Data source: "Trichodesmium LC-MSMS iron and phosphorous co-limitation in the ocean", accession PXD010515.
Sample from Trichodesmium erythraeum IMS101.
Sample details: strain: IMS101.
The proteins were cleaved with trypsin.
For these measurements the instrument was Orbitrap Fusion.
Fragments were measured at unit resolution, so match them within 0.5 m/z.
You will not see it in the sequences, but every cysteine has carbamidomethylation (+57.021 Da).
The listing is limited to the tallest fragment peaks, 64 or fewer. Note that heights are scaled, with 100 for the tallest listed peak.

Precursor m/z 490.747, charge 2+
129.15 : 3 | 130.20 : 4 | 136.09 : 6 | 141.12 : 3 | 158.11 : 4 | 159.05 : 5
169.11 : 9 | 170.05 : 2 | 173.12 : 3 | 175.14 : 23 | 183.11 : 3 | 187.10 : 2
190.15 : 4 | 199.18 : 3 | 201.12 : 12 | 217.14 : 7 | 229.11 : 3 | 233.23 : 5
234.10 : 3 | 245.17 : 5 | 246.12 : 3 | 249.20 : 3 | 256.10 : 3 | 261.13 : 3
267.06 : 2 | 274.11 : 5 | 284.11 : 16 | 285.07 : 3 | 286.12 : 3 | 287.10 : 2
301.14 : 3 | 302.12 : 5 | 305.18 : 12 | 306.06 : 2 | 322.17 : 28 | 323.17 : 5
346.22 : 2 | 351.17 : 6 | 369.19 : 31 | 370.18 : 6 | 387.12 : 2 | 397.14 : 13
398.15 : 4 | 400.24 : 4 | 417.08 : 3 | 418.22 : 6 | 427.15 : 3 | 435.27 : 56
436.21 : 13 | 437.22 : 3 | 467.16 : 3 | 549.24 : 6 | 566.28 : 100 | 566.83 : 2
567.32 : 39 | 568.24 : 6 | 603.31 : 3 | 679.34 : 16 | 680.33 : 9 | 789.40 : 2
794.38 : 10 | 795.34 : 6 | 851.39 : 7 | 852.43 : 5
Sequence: EGDIMLFR
ID confidence: 0.99
Elemental formula: C43H69N11O13S; Theoretical neutral mass: 979.4797 Da; From protein: Ribosome-binding ATPase YchF (ychF, Q116H3); Location: 353-360; Species: Trichodesmium erythraeum; Neutral mass: 979.479 Da; Order not shown by the fragments: none
Labelled peaks: 175.14 = y1, 322.17 = y2, 435.27 = y3, 566.28 = y4, 679.34 = y5, 794.38 = y6, 851.39 = y7, 187.10 = b2, 302.12 = b3, 158.11 = y1-NH3, 305.18 = y2-NH3, 418.22 = y3-NH3, 549.24 = y4-NH3, 169.11 = b2-H2O, 397.14 = b4-H2O, 159.05 = a2, 274.11 = a3, 387.12 = a4, 284.11 = b3-H2O or y4 2+, 398.15 = b4-H2O iso1, 436.21 = y3 iso1, 680.33 = y5 iso1, 795.34 = y6 iso1